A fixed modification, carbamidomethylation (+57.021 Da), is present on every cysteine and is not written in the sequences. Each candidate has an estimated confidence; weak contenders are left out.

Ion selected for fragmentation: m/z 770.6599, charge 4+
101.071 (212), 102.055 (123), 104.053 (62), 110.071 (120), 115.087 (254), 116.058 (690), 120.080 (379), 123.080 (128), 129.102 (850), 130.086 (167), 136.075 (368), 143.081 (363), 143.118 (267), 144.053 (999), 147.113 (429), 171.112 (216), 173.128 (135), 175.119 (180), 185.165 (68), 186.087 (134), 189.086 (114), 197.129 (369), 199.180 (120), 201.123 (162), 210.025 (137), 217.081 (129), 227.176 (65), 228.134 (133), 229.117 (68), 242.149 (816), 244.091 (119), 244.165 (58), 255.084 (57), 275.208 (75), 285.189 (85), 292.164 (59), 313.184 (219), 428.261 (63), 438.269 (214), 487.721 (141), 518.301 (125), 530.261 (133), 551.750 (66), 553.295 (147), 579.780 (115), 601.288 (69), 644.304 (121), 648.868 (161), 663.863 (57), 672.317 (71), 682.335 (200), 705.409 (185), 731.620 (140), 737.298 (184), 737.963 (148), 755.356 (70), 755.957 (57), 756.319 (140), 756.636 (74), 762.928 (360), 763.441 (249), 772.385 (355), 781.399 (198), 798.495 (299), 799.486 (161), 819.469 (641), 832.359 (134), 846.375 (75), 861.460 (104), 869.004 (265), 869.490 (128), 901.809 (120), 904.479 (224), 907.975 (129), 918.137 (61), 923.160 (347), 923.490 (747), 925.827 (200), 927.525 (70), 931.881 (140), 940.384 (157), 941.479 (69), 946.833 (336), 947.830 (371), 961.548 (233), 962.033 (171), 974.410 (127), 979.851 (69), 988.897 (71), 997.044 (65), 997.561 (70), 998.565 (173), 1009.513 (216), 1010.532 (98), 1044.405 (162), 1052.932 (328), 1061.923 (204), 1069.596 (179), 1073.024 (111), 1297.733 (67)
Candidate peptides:
1. AAVAGEDGRM(+15.99)IAGQVLDINLAAEPKVNRGK (99%)
Modifications: oxidation on M10
Elemental formula: C130H223N41O43S
Calculated monoisotopic mass: 3078.6244 Da
Share of listed intensity explained: 41%
Bonds covered: 16 of 29
Source protein: Heterogeneous nuclear ribonucleoproteins C1/C2 (HNRNPC, P07910)
Location: 65-94
Species: Homo sapiens
Observed mass: 3078.610 Da
Order taken from the database: G5-M10, G13-Q14, N19-L20, P24-G29
Peak labels: 129.102 y1-H2O, 242.149 b3, 923.490 y26^3 13C, 819.469 y15^2, 147.113 y1, 143.081 b2, 762.928 y14^2, 923.160 y26^3, 946.833 y27^3, 798.495 y7, 869.004 y16^2, 115.087 a2, 961.548 y18^2, 313.184 b4, 101.071 Imm-Q, 705.409 y13^2, 1069.596 y10, 998.565 y9, 130.086 y1-NH3, 648.868 y12^2, 487.721 b10^2, 228.134 int VAG, 102.055 Imm-E, 579.780 b12^2, 672.317 b14^2, 927.525 y8, 979.851 y28^3, 997.044 y19^2, 104.053 Imm-M

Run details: Material from Homo sapiens was analysed. Conditions of this sample: strain: primary erythroid progenitor (CFU-E) cells; material: whole cell lysate; clinical group: healthy donor; treatment: unstimulated, growth factor deprived; method: label-free LC-MS/MS, Q Exactive. Proteolytic enzyme: trypsin. Fragmentation by HCD.